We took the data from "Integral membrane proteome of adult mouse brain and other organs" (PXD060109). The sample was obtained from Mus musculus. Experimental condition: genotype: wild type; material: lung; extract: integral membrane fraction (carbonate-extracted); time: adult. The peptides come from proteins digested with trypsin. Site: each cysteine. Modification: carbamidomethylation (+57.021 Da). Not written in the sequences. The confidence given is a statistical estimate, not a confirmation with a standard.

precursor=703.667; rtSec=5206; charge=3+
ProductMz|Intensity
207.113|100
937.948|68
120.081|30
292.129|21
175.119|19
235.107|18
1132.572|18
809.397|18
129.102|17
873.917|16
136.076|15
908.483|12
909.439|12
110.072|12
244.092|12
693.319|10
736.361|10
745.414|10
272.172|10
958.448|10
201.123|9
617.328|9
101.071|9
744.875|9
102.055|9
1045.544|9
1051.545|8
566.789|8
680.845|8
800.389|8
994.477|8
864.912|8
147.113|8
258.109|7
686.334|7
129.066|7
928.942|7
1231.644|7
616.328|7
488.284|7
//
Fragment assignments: imm(Q) (101.071), imm(E) (102.055), imm(H) (110.072), imm(F) (120.081), GA internal (129.066), imm(Y) (136.076), y(1) (175.119), a(2) (207.113), b(2) (235.107), EQ internal (258.109), b(3) (292.129), y(4) (488.284), y(9)^2 (566.789), y(10)^2 (616.328), y(5) (617.328), y(11)^2 (680.845), y(12)-17^2 (736.361), y(12)^2 (744.875), y(6) (745.414), y(13)-18^2 (800.389), y(13)^2 (809.397), y(14)-18^2 (864.912), y(14)^2 (873.917), y(7) (908.483), y(15)^2 (909.439), y(16)-18^2 (928.942), y(16)^2 (937.948), y(8) (1045.544), y(9) (1132.572), y(10) (1231.644)
Proposed peptide: SFGAEEQEVSHYKEALER
ID confidence: 99%
Theoretical neutral mass: 2107.9811 Da
Bonds covered: 14 of 17